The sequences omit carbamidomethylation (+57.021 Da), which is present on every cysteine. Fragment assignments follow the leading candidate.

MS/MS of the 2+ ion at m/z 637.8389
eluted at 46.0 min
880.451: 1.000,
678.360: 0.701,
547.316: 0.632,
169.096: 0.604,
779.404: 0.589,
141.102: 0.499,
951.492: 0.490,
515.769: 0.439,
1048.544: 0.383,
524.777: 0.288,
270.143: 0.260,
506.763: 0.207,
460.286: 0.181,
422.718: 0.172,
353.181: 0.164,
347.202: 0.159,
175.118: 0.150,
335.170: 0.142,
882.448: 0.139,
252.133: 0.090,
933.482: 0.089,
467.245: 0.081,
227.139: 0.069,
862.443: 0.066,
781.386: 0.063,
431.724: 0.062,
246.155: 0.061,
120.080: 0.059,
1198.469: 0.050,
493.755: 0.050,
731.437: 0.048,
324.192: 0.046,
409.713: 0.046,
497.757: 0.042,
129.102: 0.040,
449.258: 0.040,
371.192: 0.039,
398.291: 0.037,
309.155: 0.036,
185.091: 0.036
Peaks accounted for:
mz,ion
175.118,y1
246.155,y2
347.202,y3
460.286,y4
547.316,y5
678.360,y6
779.404,y7
880.451,y8
951.492,y9
1048.544,y10
524.777,y10^2+
227.139,b2
324.192,b3
862.443,y8-H2O
431.724,y8-H2O^2+
933.482,y9-H2O
467.245,y9-H2O^2+
515.769,y10-H2O^2+
141.102,int(PA-CO)
169.096,int(PA)
252.133,int(PAT-H2O)
270.143,int(PAT)
371.192,int(PATT)
Match: [+42.0106]-AIPATTMSLTAR
Match confidence: 0.99
Alternative assignments: none
Calculated mass: 1273.6700 Da
Precursor error: -5.3 ppm
Explained intensity: 84%
Organism: Homo sapiens
Measured neutral mass: 1273.663 Da
Order not shown by the fragments: A1-I2

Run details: The sample was sourced from Homo sapiens. Fragmentation technique: HCD.